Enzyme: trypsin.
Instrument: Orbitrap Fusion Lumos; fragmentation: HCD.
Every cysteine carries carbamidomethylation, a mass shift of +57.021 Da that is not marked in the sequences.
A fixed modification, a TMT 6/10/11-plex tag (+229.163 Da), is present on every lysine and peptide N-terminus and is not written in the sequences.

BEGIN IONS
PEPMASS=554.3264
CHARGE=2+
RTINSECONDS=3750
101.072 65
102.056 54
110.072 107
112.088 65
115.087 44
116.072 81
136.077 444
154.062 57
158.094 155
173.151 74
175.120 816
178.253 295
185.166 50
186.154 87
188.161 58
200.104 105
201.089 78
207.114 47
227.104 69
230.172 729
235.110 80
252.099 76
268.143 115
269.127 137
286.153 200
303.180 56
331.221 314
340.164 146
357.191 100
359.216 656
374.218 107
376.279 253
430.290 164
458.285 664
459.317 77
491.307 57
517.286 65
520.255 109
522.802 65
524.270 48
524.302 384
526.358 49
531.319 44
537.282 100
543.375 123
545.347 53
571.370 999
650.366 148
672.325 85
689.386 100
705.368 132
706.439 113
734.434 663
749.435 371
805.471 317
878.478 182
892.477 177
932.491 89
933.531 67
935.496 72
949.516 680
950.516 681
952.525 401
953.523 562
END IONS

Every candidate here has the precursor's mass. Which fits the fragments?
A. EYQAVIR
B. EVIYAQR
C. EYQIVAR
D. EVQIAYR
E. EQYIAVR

It is B, EVIYAQR.

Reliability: 0.99
Fragment assignments: 101.072 (imm. Q) | 102.056 (imm. E) | 112.088 (imm. R-NH3) | 136.077 (imm. Y) | 158.094 (y1-NH3+) | 175.120 (y1+) | 200.104 (int. AQ) | 207.114 (int. YA-CO) | 230.172 (whole tag) | 235.110 (int. YA) | 286.153 (y2-NH3+) | 303.180 (y2+) | 331.221 (a1+) | 357.191 (y3-NH3+) | 359.216 (b1+) | 374.218 (y3+) | 430.290 (a2+) | 458.285 (b2+) | 520.255 (y4-NH3+) | 537.282 (y4+) | 543.375 (a3+) | 571.370 (b3+) | 650.366 (y5+) | 706.439 (a4+) | 734.434 (b4+) | 749.435 (y6+) | 805.471 (b5+) | 933.531 (b6+)